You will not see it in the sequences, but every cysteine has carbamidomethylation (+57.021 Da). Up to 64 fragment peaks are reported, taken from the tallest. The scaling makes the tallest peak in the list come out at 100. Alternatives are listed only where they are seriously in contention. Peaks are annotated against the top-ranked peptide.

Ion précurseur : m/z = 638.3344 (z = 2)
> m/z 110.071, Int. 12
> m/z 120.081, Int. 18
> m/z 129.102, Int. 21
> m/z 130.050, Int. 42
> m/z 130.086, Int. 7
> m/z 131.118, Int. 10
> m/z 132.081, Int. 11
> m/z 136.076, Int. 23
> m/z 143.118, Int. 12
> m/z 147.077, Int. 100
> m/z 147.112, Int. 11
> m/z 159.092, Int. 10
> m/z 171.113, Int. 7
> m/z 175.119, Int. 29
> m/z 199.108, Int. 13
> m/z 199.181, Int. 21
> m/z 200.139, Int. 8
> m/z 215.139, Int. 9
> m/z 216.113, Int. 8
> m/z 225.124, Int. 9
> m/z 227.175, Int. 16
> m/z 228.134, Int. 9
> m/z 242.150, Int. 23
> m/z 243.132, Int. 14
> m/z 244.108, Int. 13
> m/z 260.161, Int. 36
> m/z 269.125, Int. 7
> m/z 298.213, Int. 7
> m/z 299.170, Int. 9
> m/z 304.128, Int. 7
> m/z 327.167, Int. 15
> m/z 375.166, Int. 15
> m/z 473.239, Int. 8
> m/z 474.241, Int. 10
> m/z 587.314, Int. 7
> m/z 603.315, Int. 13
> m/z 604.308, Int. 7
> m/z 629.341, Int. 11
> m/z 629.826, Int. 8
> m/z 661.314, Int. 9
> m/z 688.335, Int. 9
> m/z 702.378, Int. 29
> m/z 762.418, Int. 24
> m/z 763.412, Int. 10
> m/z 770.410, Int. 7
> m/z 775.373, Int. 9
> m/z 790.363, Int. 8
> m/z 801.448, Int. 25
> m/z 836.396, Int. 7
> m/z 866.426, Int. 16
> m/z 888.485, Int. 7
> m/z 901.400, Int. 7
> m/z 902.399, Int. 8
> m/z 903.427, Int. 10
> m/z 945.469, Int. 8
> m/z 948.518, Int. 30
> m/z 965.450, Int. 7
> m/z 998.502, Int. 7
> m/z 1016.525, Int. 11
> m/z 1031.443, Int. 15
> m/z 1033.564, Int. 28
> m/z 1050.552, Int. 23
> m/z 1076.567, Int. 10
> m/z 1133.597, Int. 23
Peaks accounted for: 147.08 [y(1) +Q], 260.16 [y(2) +L], 243.13 [b(2) +LE], 688.34 [b(6)], 775.37 [b(7) +S], 945.47 [b(9) +IG], 1016.53 [b(10) +A], 130.05 [y(1)-NH3], 242.15 [y(2)-H2O], 225.12 [b(2)-H2O], 998.50 [b(10)-H2O], 215.14 [a(2)], 629.34 [prec-H2O^2], 629.83 [prec-NH3^2]
Top candidate: LEGM(+15.99)LQSIGALQ
Certainty: 0.99
Theoretical neutral mass: 1274.6540 Da | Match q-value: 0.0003 | Protein: Glutaredoxin (thioltransferase) (GLRX, A0A2U9BGY2) | Species: Scophthalmus maximus | Observed mass: 1274.654 Da

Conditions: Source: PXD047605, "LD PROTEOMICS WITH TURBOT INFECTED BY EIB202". Taxonomy: Scophthalmus maximus. Experimental condition: material: liver lipid droplets; time: 48 hours post-injection; treatment: PBS injection (control). Protease: trypsin. Data were collected with HCD fragmentation on Q Exactive HF.